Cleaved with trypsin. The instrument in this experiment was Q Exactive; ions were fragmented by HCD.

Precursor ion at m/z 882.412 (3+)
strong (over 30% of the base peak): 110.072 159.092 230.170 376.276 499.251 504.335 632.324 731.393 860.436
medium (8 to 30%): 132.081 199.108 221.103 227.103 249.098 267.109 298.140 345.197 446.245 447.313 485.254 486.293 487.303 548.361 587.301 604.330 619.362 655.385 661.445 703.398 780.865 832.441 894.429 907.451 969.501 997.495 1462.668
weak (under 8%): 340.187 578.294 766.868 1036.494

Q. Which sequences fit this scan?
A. (+229.16)-DTWVEHWPEAEEC(+57.02)QDQK(+229.16)
Reliability: fairly high

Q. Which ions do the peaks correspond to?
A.
ion	m/z
y1	376.276
y2	504.335
y3	619.362
y5	907.451
y6	1036.494
y10	1462.668
b1	345.197
b2	446.245
b3	632.324
b4	731.393
b5	860.436
b6	997.495
b6^2+	499.251
a3	604.330
a4	703.398
a5	832.441
a6	969.501
internal-PE-CO	199.108
internal-PE	227.103
internal-EH-H2O	249.098
internal-EH	267.109
internal-PEA	298.140
imm. H	110.072
imm. W	159.092
intact tag	230.170

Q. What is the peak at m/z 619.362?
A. m/z 619.362 is identified as y3, representing the last 3 residues (DQK), charge 1+.

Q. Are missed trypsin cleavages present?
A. No missed cleavages.

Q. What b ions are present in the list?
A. b1, b2, b3, b4, b5 and b6.